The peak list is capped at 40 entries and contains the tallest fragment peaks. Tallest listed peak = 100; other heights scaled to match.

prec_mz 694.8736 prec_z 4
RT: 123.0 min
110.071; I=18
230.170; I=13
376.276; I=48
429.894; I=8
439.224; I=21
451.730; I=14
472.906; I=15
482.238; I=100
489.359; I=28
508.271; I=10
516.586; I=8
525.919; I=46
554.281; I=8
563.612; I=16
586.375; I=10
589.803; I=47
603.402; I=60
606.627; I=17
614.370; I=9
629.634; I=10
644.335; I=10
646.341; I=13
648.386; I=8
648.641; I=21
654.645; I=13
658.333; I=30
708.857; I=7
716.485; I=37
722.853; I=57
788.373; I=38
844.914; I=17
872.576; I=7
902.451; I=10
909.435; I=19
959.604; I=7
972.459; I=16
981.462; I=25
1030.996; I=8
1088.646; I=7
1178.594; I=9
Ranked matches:
1) (+229.16)-TREGNDLYHEMIESGVINLK(+229.16), secure
Chemical formula: C115[13C]8H200N30[15N]2O38S
Bonds covered: 14 of 19
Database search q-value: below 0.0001
Assignments:
y1: 376.276
y2: 489.359
y3: 603.402
y4: 716.485
y6: 872.576
y7: 959.604
y8: 1088.646
b6: 902.451
b6++: 451.730
b7++: 508.271
b8: 1178.594
b8++: 589.803
b9++: 658.333
b9+++: 439.224
b10++: 722.853
b10+++: 482.238
b11++: 788.373
b11+++: 525.919
b12++: 844.914
b12+++: 563.612
b13++: 909.435
b13+++: 606.627
b15++: 981.462
b15+++: 654.645
b16++: 1030.996
y3-NH3: 586.375
b15-H2O++: 972.459
immonium H: 110.071
whole tag: 230.170

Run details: The origin of the sample is Felis catus. Experimental condition: material: kidney medulla. The proteins were cleaved with trypsin. Spectrometer: Orbitrap Fusion Lumos.